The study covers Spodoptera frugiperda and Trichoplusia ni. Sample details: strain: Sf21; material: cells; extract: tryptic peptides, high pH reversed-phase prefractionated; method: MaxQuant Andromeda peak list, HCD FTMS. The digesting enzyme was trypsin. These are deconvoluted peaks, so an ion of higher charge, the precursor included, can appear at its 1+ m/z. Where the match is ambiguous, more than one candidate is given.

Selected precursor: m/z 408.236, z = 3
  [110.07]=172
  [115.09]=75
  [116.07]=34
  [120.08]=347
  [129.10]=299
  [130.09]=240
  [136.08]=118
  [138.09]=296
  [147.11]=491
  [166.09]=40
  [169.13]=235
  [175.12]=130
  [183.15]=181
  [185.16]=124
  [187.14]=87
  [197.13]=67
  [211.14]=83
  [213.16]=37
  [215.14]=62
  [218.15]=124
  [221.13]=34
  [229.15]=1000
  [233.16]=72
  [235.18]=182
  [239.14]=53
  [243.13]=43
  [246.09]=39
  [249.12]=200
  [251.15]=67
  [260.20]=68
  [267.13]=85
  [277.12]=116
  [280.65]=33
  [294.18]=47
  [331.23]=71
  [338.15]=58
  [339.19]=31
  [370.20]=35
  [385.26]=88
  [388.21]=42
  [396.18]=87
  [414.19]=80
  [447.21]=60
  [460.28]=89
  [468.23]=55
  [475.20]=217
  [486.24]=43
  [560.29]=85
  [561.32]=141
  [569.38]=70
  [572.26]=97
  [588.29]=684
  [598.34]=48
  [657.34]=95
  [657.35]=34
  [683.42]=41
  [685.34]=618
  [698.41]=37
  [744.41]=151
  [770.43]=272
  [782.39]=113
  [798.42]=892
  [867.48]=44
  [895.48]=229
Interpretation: AEHHLPLPVPL, secure, 99%
PTMs: none; Molecular formula: C58H91N15O14; Calculated mass: 1221.6870 Da; Neutral mass: 1221.686 Da; Cleavage: one end was not made by the enzyme; Order taken from the database: A1-H3, P10-L11
Fragment matches: 110.07 (Imm-H) | 211.14 (y2-H2O) | 229.15 (y2) | 294.18 (int(PVP)) | 338.15 (b3) | 388.21 (int(HHL)) | 447.21 (a4) | 475.20 (b4) | 560.29 (a5) | 588.29 (b5) | 657.34 (a6) | 685.34 (b6) | 770.43 (a7) | 798.42 (b7) | 867.48 (a8) | 895.48 (b8)